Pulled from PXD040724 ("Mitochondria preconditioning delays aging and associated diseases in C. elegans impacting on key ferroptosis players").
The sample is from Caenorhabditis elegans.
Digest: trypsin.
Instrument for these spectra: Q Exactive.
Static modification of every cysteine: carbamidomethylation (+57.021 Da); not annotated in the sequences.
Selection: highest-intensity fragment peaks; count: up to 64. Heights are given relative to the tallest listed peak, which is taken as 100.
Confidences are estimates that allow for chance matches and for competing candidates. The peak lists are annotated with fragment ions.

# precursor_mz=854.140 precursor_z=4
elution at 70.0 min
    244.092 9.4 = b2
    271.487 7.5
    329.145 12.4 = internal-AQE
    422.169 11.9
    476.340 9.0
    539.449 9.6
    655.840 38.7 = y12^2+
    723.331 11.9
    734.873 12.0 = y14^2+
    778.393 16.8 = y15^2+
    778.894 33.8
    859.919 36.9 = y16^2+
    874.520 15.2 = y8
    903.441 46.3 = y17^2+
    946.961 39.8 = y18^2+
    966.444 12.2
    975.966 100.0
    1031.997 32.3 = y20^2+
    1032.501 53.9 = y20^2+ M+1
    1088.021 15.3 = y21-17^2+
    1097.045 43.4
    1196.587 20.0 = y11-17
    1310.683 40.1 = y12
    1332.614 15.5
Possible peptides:
1. NEDSFASSGQAQELGSSYSGTPSHDGTVNSLRK	90%
Formula: C140H217N43O57
Theoretical neutral mass: 3412.5403 Da
Explained intensity: 60%
From protein: Major sperm protein (vpr-1, O44782)
Residues: 143-175
Organism: Caenorhabditis elegans